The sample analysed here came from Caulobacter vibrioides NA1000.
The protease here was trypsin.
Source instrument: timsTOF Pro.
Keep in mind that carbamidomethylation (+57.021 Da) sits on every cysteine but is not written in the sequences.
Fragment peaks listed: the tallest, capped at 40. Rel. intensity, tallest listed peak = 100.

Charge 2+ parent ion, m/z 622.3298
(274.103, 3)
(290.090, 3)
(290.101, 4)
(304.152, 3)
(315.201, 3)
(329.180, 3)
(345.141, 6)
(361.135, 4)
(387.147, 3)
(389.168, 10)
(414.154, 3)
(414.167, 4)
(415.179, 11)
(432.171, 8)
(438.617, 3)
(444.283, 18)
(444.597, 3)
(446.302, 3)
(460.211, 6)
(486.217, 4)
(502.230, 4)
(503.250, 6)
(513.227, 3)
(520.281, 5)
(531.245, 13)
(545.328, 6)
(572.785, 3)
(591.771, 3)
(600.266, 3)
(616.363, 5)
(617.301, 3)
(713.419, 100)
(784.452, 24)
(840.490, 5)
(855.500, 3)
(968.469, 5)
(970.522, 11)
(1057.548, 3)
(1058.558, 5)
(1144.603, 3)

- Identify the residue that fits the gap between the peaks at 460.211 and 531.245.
  A difference of 71.034 is observed; it matches alanine (A), residue mass 71.037.

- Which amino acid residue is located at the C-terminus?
  It is lysine (K).

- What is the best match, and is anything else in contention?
  * VSSDAAPATPVTK [firm]

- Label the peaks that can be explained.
  274.10,int(SDA)
290.10,int(SSD)
345.14,int(SDAA)
361.14,int(SSDA)
389.17,b4
444.28,y4
460.21,b5
503.25,a6
513.23,b6-H2O
520.28,y11-H2O^2
531.25,b6
545.33,y5
572.79,y12^2
616.36,y6
713.42,y7
784.45,y8
855.50,y9
970.52,y10
1057.55,y11
1144.60,y12

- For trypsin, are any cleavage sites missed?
  Count: 0.

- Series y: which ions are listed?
  y4, y5, y6, y7, y8, y9, y10, y11 and y12.

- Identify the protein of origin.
  Dual-specificity RNA methyltransferase RlmN (rlmN, B8GXM4), residues 10 to 22.